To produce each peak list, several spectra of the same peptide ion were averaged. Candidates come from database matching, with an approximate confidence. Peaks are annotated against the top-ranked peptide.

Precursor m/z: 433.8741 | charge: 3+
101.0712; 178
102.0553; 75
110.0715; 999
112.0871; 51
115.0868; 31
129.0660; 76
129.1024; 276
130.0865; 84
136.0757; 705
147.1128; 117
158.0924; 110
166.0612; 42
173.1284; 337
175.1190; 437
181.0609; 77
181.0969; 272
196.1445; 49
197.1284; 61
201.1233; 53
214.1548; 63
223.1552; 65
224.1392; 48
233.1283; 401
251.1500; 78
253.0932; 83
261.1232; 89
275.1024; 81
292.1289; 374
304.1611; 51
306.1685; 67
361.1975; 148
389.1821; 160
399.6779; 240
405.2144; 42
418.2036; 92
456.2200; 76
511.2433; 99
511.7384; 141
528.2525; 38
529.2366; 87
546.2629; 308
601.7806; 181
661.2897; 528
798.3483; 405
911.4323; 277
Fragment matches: imm. Q at 101.0712; imm. E at 102.0553; imm. H at 110.0715; imm. R-NH3 at 112.0871; imm. Y at 136.0757; y1-NH3 at 158.0924; y1 at 175.1190; int(LH-CO) at 223.1552; a2 at 233.1283; int(LH) at 251.1500; int(HD) at 253.0932; b2 at 261.1232; int(YQ) at 292.1289; y2 at 304.1611; b3 at 389.1821; y6^2+ at 399.6779; int(YQL) at 405.2144; y3 at 418.2036; y7^2+ at 456.2200; y8-H2O^2+ at 511.2433; y8-NH3^2+ at 511.7384; y4-H2O at 528.2525; y4-NH3 at 529.2366; y4 at 546.2629; y9^2+ at 601.7806; y5 at 661.2897; y6 at 798.3483; y7 at 911.4323
Hits:
1. PYQLHDQNER (confident)
Mods: none
Theoretical neutral mass: 1298.6004 Da
Intensity explained: 77%
Bonds covered: 9 of 9
Protein: Glucose-1-phosphatase (agp, P19926)
Location: 326-335

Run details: The sample was prepared from Escherichia coli. MS2 fragmentation method: HCD.